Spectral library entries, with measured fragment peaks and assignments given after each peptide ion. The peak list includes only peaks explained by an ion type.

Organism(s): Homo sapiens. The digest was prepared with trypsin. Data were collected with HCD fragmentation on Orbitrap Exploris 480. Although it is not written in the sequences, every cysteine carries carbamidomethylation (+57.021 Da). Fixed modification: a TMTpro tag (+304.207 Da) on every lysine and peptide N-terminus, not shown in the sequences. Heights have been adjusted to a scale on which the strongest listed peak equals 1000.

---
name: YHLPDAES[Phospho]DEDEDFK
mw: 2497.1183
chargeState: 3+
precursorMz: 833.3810
productMz: [110.071, 120.081, 136.076, 185.092, 201.087, 213.087, 217.082, 223.155, 245.077, 251.151, 284.123, 303.172, 305.214, 326.172, 359.715, 360.102, 413.165, 440.283, 451.320, 465.754, 468.278, 501.273, 565.794, 577.341, 598.388, 600.306, 605.337, 657.816, 690.425, 713.415, 718.421, 722.342, 722.846, 779.852, 780.354, 824.444, 841.874, 842.459, 844.377, 901.889, 930.504, 939.475, 957.485, 1001.542, 1068.519, 1086.535, 1130.580, 1201.557, 1270.581, 1399.625, 1470.662, 1682.737]
abundance: [240, 101, 21, 36, 19, 149, 19, 21, 43, 30, 124, 219, 150, 26, 82, 19, 61, 86, 493, 175, 472, 57, 49, 194, 392, 42, 1000, 88, 235, 231, 593, 26, 32, 58, 60, 73, 57, 129, 28, 42, 78, 19, 141, 31, 45, 60, 25, 18, 40, 37, 31, 27]
ann: ["imm(H)", "imm(F)", "imm(Y)", "internal PD-CO", "internal AE", "internal PD", "internal DE-CO", "internal HL-CO", "internal DE", "internal HL", "internal PDA", "b2^2", "intact tag", "internal LPD", "b3^2", "internal DED", "internal PDAE", "a1", "y1", "b5^2", "b1", "b6^2", "b7^2", "a2", "y2", "b8-H3PO4^2", "b2", "b9-H3PO4^2", "a3", "y3", "b3", "b10-H3PO4^2", "b10-H3PO4^2 13C", "b11-H3PO4^2", "b11-H3PO4^2 13C", "y4-H2O", "y12-H3PO4^2", "y4", "b12-H3PO4^2", "b13-H3PO4^2", "b5", "y5-H2O", "y5", "b6", "y6-H2O", "y6", "b7", "y7", "y8-H3PO4", "y9-H3PO4", "y10-H3PO4", "y12-H3PO4"]
ID confidence: confident, 99%